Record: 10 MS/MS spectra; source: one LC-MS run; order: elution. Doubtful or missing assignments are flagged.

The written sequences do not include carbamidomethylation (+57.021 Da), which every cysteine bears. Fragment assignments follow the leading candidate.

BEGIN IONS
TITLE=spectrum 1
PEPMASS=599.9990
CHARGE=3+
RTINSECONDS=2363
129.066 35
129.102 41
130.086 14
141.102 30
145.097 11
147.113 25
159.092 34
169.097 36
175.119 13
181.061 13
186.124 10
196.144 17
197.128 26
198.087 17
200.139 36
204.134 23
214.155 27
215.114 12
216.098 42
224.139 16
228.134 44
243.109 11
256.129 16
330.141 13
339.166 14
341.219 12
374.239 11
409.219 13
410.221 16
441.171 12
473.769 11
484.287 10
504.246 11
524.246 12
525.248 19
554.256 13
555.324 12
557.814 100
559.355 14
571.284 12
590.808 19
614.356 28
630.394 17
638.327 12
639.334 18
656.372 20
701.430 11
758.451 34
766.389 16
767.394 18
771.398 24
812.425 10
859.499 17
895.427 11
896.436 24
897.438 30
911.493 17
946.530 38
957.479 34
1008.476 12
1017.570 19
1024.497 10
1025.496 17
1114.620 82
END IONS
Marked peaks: nothing assigned
Possible peptides: unknown

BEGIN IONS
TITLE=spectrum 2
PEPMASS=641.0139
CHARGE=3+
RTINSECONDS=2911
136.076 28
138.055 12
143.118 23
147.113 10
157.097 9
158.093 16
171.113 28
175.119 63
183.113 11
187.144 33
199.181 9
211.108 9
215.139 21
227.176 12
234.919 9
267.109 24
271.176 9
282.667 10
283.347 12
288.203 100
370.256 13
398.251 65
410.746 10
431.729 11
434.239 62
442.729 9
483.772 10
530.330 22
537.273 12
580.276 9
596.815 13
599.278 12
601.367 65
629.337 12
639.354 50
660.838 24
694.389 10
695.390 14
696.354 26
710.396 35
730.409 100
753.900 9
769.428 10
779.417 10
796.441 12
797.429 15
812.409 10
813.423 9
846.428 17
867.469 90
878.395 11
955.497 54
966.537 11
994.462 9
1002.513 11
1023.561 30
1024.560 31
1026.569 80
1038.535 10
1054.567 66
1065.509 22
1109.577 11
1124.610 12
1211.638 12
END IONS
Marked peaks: nothing assigned
Possible peptides: none found

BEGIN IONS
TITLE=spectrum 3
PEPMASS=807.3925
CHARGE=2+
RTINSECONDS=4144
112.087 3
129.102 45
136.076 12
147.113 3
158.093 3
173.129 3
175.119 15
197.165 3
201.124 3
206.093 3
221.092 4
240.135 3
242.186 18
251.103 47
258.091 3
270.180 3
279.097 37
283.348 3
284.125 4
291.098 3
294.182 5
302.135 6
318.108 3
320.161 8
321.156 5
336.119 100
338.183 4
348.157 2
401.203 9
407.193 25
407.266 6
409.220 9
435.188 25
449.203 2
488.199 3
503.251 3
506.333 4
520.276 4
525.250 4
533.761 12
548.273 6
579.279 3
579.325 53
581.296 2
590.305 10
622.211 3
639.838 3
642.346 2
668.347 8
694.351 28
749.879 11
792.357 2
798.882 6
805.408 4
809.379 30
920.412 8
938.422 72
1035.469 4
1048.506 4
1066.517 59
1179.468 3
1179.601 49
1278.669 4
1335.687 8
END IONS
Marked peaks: nothing assigned
Possible peptides: no peptide assigned

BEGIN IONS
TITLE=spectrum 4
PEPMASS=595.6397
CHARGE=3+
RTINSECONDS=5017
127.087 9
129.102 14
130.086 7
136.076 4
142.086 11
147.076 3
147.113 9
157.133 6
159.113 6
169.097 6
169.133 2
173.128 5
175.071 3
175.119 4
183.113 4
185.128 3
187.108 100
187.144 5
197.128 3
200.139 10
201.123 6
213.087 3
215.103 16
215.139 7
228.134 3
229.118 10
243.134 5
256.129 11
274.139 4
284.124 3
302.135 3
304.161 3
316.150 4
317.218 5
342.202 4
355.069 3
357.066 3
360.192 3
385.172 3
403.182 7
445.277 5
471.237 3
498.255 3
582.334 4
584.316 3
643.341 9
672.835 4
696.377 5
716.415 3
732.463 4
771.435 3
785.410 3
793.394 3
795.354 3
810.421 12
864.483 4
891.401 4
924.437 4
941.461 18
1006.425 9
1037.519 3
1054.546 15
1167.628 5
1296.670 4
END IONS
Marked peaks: nothing assigned
Possible peptides: no reliable match

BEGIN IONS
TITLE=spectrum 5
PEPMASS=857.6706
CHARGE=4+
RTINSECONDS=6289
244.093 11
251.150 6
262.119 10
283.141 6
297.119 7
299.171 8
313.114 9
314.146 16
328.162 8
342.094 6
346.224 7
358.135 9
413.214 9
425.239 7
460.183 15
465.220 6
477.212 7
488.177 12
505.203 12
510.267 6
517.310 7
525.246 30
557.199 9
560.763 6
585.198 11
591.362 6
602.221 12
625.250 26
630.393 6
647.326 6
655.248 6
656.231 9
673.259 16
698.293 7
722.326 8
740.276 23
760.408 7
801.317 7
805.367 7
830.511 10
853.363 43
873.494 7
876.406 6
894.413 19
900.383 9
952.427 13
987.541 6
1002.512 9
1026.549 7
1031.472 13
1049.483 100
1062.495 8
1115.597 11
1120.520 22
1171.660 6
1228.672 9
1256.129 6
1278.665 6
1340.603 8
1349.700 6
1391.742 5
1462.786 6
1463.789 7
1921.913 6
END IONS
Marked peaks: nothing assigned
Possible peptides: not identified

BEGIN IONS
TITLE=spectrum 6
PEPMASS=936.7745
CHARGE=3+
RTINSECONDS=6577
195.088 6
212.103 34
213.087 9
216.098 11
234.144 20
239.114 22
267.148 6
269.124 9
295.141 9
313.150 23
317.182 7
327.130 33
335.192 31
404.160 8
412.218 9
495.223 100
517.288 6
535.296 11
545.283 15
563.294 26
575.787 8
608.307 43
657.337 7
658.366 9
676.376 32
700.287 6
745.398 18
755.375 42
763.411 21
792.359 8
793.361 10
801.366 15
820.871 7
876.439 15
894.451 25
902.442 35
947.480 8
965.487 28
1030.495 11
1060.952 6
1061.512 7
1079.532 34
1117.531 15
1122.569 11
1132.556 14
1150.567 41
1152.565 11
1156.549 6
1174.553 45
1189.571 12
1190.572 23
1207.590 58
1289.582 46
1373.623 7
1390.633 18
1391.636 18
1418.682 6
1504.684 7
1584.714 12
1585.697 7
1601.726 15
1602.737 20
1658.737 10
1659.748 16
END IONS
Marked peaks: nothing assigned
Possible peptides: unknown

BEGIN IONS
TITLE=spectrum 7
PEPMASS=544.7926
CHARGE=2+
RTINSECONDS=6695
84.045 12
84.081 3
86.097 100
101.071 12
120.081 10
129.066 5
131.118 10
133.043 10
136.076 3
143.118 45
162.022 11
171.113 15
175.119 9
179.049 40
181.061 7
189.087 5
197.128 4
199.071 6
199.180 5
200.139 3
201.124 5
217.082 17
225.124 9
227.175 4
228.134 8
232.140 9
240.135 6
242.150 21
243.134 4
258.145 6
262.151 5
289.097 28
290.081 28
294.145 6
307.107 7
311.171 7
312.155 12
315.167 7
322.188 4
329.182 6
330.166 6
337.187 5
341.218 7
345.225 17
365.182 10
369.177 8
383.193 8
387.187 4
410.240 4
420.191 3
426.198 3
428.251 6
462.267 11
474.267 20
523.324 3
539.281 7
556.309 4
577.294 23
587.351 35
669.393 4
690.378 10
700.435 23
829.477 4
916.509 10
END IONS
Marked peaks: 84.045 -> immonium Q-NH3 | 86.097 -> immonium L/I | 101.071 -> immonium Q | 133.043 -> immonium C(cam) | 179.049 -> y(1) | 225.124 -> b(2)-NH3 | 242.150 -> b(2) | 289.097 -> y(2)-H2O | 290.081 -> y(2)-NH3 | 307.107 -> y(2) | 311.171 -> b(3)-H2O | 312.155 -> b(3)-NH3 | 315.167 -> int. SLN | 329.182 -> b(3) | 341.218 -> int. LNL | 420.191 -> y(3) | 428.251 -> int. SLNL | 539.281 -> b(5)-NH3 | 556.309 -> b(5) | 669.393 -> b(6)
Possible peptides:
1) LQSLNLLQC, probability 0.95
Order taken from the database: L1-Q2, L4-N5
Likely also present: GLSELLEIGR [z=2] - 171.113 -> b(2) | 175.119 -> y(1) | 232.140 -> y(2) | 258.145 -> b(3) | 345.225 -> y(3) | 387.187 -> b(4) | 474.267 -> y(4) | 587.351 -> y(5) | 700.435 -> y(6) | 829.477 -> y(7) | 916.509 -> y(8)

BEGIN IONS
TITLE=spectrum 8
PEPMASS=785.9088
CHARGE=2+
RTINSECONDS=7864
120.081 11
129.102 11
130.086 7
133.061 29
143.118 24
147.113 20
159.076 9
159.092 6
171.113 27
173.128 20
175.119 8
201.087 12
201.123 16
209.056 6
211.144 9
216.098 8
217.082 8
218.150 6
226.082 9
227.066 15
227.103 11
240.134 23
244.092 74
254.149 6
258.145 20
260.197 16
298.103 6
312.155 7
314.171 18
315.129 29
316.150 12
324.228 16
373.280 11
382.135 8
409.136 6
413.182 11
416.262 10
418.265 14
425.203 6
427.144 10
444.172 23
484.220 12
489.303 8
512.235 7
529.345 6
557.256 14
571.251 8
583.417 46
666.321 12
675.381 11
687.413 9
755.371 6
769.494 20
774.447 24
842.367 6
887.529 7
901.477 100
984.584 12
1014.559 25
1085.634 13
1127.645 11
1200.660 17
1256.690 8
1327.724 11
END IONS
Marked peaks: nothing assigned
Possible peptides: no peptide assigned
A peptide near this m/z would explain some peaks: VASLDTSQWPLLLK [z=2] - 147.113 -> y(1) | 171.113 -> b(2) | 258.145 -> b(3) | 260.197 -> y(2) | 373.280 -> y(3) | 583.417 -> y(5) | 769.494 -> y(6) | 984.584 -> y(8) | 1085.634 -> y(9) | 1200.660 -> y(10)

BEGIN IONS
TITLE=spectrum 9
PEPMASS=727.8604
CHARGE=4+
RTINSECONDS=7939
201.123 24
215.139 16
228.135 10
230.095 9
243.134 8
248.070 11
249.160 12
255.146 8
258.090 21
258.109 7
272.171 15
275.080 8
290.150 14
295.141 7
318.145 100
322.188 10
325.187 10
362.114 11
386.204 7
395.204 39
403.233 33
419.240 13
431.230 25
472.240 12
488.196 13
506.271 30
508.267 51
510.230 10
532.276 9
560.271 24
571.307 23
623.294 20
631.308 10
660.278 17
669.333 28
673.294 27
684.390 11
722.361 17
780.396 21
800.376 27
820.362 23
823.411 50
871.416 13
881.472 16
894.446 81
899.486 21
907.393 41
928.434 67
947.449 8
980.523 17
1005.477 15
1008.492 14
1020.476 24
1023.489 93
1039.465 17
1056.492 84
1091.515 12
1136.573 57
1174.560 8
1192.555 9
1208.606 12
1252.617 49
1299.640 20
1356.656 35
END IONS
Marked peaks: nothing assigned
Possible peptides: not identified

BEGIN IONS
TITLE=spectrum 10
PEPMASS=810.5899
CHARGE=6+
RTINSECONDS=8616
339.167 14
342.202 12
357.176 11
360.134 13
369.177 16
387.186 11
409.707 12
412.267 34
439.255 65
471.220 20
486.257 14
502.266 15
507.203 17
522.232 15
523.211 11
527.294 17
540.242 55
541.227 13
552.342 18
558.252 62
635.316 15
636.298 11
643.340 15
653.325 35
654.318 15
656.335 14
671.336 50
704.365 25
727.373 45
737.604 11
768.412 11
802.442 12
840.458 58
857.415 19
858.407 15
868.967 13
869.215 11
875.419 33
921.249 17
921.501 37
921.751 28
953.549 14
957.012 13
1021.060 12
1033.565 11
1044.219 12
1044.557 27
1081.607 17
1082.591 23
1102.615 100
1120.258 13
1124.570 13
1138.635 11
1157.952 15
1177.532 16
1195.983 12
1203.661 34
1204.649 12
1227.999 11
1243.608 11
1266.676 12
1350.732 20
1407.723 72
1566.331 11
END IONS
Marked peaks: nothing assigned
Possible peptides: no peptide assigned

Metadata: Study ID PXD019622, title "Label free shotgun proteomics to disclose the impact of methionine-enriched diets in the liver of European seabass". Material from Dicentrarchus labrax was analysed. Recorded for this sample: material: liver; time: 85 days of feeding. The peptides result from digestion with trypsin. Acquisition instrument: Q Exactive.